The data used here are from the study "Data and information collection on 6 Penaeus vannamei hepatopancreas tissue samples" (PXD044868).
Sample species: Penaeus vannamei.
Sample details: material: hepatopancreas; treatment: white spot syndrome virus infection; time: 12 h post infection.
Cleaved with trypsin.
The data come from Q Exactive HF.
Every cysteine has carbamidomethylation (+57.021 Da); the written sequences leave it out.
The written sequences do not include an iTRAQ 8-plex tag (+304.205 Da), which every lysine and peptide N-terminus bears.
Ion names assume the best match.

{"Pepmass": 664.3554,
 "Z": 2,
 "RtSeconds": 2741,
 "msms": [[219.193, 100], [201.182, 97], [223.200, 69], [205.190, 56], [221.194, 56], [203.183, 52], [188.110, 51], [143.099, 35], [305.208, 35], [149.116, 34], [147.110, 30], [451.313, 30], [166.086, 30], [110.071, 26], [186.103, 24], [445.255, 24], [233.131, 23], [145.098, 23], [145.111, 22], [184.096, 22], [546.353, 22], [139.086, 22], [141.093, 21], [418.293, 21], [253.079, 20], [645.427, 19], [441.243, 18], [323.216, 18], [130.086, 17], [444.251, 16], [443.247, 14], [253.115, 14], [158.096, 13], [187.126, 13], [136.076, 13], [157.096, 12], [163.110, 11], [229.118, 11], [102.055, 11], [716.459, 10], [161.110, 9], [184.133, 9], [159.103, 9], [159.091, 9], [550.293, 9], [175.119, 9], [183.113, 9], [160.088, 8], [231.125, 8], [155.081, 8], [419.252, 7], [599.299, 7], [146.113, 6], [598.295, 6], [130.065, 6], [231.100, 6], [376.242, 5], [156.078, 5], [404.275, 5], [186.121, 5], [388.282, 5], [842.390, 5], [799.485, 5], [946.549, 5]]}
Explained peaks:
102.06 imm(E)
166.09 y1
253.12 y2
418.29 b1
546.35 b2
645.43 b3
716.46 b4
946.55 b6
Top hit: LQVATEESF [good]
Chemical formula: C52[13C]7H94N13[15N]O20
Calculated monoisotopic mass: 1326.6974 Da
Intensity explained: 10%
Cleavages seen: 7 of 8
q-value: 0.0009
Source protein: Spectrin alpha chain (C7M84_018870, A0A3R7LUE4)
Measured neutral mass: 1326.696 Da
Order taken from the database: T5-E6